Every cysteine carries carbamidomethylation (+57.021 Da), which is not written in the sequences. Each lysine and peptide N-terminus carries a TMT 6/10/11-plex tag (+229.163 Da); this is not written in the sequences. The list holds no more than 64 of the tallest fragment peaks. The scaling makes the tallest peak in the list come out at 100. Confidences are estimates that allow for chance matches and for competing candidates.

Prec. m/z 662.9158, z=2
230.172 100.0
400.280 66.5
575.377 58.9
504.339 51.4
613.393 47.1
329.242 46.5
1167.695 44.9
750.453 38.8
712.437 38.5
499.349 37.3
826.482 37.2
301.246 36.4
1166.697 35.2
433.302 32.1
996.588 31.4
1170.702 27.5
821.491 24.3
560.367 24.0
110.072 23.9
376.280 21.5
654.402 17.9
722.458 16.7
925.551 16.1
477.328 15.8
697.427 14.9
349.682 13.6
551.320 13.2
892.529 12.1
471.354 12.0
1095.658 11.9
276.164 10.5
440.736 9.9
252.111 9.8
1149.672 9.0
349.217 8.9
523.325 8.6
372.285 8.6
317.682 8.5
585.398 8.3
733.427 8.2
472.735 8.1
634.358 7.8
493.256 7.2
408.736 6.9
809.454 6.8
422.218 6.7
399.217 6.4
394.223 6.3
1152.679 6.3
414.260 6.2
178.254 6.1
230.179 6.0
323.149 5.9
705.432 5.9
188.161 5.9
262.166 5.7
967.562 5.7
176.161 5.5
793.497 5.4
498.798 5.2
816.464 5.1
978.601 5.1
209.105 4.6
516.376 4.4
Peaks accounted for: 110.072: Imm-H, 209.105: int(HA), 230.172: whole tag, 252.111: int(NH), 301.246: a1, 323.149: int(NHA), 329.242: b1, 372.285: a2, 376.280: y1, 400.280: b2, 422.218: int(AVNH), 433.302: y2, 471.354: a3, 498.798: y8(2+), 499.349: b3, 504.339: y3, 575.377: y4, 585.398: a4, 613.393: b4, 654.402: p-NH3(2+), 712.437: y5, 722.458: a5, 733.427: b5-NH3, 750.453: b5, 793.497: a6, 809.454: y6-NH3, 821.491: b6, 826.482: y6, 892.529: b7, 925.551: y7, 996.588: y8
Best match: VAVNHAAGK
Conf.: 99%
Modified residues: only the fixed ones
Chemical formula: C53[13C]8H103N15[15N]2O15
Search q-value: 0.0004
Species: Desulfitobacterium hafniense
Order not shown by the fragments: none

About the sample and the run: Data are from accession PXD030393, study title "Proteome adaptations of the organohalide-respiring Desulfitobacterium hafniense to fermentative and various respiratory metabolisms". Organism(s): Desulfitobacterium hafniense DCB-2. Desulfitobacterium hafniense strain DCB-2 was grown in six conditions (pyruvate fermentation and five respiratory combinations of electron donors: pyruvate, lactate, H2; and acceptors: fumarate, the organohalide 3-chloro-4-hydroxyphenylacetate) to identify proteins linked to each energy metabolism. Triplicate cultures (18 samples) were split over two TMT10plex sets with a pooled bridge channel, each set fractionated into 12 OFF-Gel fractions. The sample: strain: DCB-2; material: cells; extract: OFF-Gel peptide fraction; fraction: 12. The proteins were cleaved with trypsin. Spectra were recorded on Orbitrap Fusion Lumos using HCD fragmentation.